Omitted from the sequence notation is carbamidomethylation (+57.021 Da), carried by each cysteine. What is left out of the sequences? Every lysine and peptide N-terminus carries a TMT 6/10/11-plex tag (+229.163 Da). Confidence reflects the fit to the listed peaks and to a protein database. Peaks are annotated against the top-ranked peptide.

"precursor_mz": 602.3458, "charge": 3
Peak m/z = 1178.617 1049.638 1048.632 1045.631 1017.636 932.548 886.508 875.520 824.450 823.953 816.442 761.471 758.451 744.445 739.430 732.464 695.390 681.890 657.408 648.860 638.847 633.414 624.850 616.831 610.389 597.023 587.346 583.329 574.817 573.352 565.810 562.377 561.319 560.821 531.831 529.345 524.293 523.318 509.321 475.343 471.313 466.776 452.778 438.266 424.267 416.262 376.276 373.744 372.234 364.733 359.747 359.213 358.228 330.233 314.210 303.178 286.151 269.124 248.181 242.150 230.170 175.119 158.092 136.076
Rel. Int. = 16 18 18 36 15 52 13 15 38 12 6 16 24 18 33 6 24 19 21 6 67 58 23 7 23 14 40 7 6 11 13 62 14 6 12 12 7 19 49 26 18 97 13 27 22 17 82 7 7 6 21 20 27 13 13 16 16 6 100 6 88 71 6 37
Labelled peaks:
175.119 y1
303.178 y2
416.262 y3
529.345 y4
657.408 y5
758.451 y6
886.508 y7
1178.617 y9
358.228 b2
471.313 b3
314.210 b4^2+
524.293 b7^2+
574.817 b8^2+
638.847 b9^2+
695.390 b10^2+
158.092 y1-NH3
286.151 y2-NH3
610.389 b4-NH3
739.430 b5-NH3
565.810 b8-H2O^2+
330.233 a2
136.076 immonium Y
230.170 cleaved tag
Sequence: GAIREYQTQLIQR (prob. 99%)
PTMs: only the fixed ones; Chemical formula: C76[13C]4H134N23[15N]O23; Precursor mass error: -0.1 ppm; Backbone bonds with an ion: 10 of 12; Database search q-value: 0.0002; Protein match: Cytoplasmic dynein 1 heavy chain 1 (DYNC1H1, Q14204); Position in protein: 599-611; Taxon: Homo sapiens; Precursor neutral mass: 1804.016 Da

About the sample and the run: This one is from Homo sapiens. Protein digestion was performed with trypsin. For these measurements the instrument was Q Exactive and fragmentation was done by HCD.